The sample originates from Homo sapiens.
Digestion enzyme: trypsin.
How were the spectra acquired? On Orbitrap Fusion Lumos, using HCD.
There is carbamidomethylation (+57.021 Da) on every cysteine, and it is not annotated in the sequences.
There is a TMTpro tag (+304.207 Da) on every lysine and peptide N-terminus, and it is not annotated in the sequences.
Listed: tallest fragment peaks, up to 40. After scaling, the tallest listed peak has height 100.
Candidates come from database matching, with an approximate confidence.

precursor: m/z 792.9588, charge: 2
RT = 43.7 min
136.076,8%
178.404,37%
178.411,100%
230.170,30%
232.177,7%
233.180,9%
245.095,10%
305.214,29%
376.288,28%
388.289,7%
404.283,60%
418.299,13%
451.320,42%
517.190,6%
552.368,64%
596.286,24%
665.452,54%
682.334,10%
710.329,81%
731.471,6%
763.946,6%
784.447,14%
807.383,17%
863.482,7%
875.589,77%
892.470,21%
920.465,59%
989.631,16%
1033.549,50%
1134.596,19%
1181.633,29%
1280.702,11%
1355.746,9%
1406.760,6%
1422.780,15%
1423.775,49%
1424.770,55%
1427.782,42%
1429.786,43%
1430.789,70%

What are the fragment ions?
y1 at 451.320, y2 at 552.368, y3 at 665.452, y5 at 875.589, y6 at 989.631, b2 at 596.286, b3 at 710.329, b4 at 807.383, b5 at 920.465, b6 at 1033.549, b7 at 1134.596, a3 at 682.334, a5 at 892.470, parent-NH3^2 at 784.447, intact tag at 305.214

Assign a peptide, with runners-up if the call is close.
MCNPIITK 99%

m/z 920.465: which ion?
The ion b5 gives the peak at m/z 920.465; it corresponds to the first 5 residues (MCNPI), charge 1+.